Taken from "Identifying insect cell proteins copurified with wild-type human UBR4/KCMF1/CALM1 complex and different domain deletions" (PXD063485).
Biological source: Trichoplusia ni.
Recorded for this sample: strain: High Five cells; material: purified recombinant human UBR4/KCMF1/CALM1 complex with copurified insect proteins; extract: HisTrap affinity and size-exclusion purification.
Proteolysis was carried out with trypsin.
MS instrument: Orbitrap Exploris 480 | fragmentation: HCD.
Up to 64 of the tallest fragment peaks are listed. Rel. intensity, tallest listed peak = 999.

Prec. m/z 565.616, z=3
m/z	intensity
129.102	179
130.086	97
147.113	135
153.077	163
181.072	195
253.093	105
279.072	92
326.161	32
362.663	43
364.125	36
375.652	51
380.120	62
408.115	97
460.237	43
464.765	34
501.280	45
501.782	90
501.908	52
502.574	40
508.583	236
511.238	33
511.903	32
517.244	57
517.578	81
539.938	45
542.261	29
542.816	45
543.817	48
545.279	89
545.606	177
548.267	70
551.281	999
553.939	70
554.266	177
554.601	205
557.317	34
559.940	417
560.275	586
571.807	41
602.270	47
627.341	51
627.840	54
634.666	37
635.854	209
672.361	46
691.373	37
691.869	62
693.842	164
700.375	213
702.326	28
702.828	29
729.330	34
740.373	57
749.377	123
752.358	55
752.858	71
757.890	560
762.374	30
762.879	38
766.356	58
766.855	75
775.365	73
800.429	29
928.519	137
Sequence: [Carbamyl]-HDEWRPAERVTQK
Posterior probability: 0.85
Mods: carbamylation on the N-terminus | Elemental formula: C72H111N25O23 | Theoretical neutral mass: 1693.8285 Da | Matched intensity: 49% | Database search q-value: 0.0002 | Protein: Titin isoform X1 (LOC113495447, A0A7E5VNR1) | Taxon: Trichoplusia ni | Measured neutral mass: 1693.826 Da | Order not fixed by the main ion series: P6-Q12
Labelled peaks:
129.102	179	y1-H2O
130.086	97	y1-NH3
147.113	135	y1
153.077	163	a1
181.072	195	b1
253.093	105	none
279.072	92	none
326.161	32	none
362.663	43	none
364.125	36	none
375.652	51	b5-NH3^2+
380.120	62	none
408.115	97	none
460.237	43	none
464.765	34	y8^2+
501.280	45	none
501.782	90	none
501.908	52	none
502.574	40	none
508.583	236	none
511.238	33	none
511.903	32	none
517.244	57	none
517.578	81	none
539.938	45	none
542.261	29	none
542.816	45	y9^2+
543.817	48	none
545.279	89	none
545.606	177	none
548.267	70	none
551.281	999	none
553.939	70	none
554.266	177	none
554.601	205	none
557.317	34	none
559.940	417	parent-NH3^3+
560.275	586	parent-NH3^3+ 13C
571.807	41	none
602.270	47	b9-NH3^2+
627.341	51	y10-NH3^2+
627.840	54	y10-NH3^2+ 13C
634.666	37	none
635.854	209	y10^2+
672.361	46	none
691.373	37	y11-H2O^2+
691.869	62	y11-NH3^2+
693.842	164	none
700.375	213	y11^2+
702.326	28	b11-NH3^2+
702.828	29	b11-NH3^2+ 13C
729.330	34	none
740.373	57	none
749.377	123	y12-NH3^2+
752.358	55	none
752.858	71	none
757.890	560	y12^2+
762.374	30	none
762.879	38	none
766.356	58	b12-NH3^2+
766.855	75	b12-NH3^2+ 13C
775.365	73	none
800.429	29	none
928.519	137	y8